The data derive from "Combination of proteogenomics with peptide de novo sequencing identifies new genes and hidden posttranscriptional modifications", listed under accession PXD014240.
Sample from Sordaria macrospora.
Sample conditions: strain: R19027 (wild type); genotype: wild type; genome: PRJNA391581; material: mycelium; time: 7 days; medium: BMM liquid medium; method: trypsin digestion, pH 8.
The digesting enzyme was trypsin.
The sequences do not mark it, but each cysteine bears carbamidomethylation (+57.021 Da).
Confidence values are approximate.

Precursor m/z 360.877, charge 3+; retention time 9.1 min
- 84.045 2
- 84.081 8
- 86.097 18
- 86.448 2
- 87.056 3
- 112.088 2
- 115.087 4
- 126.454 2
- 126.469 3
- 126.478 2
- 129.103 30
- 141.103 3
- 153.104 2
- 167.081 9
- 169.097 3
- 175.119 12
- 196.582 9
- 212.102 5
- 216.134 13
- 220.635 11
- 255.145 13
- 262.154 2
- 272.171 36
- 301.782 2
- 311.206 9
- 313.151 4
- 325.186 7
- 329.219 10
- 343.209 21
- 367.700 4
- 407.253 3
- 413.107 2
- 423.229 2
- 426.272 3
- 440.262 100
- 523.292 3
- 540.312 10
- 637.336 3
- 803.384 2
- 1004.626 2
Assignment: SKLPNTPAPR - 0.99
Modifications: none
Calculated monoisotopic mass: 1079.6087 Da
Explained intensity: 79%
Bonds covered: 8 of 9
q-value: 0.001
Organism: Sordaria macrospora
Measured neutral mass: 1079.609 Da
Specificity: one end was not made by the enzyme
Residues whose order the peaks leave open: S1-K2
Matched peaks:
mz,ion
175.119,y1
272.171,y2
343.209,y3
440.262,y4
220.635,y4++
216.134,b2
329.219,b3
426.272,b4
540.312,b5
255.145,y2-NH3
262.154,y5-H2O++
637.336,y6-H2O
367.700,y7-H2O++
311.206,b3-H2O
523.292,b5-NH3
141.103,PA-CO internal
169.097,PA internal
212.102,PN internal
313.151,PNT internal
325.186,LPN internal
84.081,imm K-NH3
86.097,imm L/I
87.056,imm N
112.088,imm R-NH3